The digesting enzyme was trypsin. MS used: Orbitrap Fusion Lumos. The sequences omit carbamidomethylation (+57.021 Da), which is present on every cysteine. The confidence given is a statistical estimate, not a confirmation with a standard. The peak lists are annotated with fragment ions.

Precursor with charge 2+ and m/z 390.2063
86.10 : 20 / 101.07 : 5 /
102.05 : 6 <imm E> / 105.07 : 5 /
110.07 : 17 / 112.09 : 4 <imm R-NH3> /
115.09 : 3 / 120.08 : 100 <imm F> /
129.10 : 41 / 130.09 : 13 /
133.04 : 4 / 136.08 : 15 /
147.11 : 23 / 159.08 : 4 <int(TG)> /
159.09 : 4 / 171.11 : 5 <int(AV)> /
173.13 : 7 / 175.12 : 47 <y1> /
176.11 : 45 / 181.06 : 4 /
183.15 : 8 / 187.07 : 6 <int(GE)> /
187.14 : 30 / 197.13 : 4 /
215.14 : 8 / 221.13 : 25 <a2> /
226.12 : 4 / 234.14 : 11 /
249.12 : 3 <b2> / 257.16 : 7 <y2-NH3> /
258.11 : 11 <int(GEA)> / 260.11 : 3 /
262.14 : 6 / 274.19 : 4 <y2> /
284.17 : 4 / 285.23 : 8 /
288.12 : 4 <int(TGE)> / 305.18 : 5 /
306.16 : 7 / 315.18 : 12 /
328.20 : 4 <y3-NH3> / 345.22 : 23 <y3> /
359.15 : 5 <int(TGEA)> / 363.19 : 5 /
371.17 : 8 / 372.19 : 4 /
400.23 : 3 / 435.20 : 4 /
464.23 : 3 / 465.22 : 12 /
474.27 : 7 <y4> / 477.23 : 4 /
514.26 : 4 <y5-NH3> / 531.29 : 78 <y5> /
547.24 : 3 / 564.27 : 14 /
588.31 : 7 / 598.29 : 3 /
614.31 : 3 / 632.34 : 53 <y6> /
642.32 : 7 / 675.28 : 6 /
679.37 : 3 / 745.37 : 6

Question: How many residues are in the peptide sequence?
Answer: Length: 7 residues.

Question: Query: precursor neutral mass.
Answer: Taking the proton mass 1.00728 off the m/z and then multiplying by 2 gives 778.398 Da.

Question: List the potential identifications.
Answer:
1. FTGEAVR [firm, 99%]

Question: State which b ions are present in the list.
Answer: b2.

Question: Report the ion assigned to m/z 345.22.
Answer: That peak, m/z 345.22, is y3: the last 3 residues (AVR), charge 1+.

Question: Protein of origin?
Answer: DM10 domain-containing protein (g.18642, A0A1B6GFL3, Cuerna arida), residues 93 to 99 (other genes whose proteins hold it: 1).